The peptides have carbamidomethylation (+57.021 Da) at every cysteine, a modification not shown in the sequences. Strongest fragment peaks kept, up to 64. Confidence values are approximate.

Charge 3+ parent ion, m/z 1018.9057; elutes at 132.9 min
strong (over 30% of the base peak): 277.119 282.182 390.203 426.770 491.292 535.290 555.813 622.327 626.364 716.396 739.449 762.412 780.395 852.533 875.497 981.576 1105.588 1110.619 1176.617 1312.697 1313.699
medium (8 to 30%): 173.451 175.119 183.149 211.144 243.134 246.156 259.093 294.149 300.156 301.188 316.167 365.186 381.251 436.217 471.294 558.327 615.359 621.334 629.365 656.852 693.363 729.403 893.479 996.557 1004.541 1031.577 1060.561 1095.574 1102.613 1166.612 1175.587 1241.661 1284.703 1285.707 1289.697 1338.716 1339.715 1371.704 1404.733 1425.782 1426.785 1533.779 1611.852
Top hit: FSVLTAVGLLPIAVTGINIDALM[Oxidation]NGAQIAR (possible)
Peak assignments: [(175.12, "y1"), (246.16, "y2"), (316.17, "b3-H2O"), (615.36, "y6"), (729.40, "y7"), (996.56, "y10-CH4SO"), (1060.56, "y10"), (1175.59, "y11"), (1338.72, "y13-CH4SO"), (1339.72, "y13-CH4SO 13C")]

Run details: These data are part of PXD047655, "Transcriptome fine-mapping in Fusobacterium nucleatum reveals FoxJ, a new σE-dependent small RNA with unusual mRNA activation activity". Sample source (organism): Fusobacterium nucleatum subsp. nucleatum ATCC 23726. Experimental condition: strain: ATCC 23726; material: cells; genome: NZ_CP028109.1. The peptides result from digestion with trypsin. Precursors were fragmented using HCD; instrument: Orbitrap Fusion.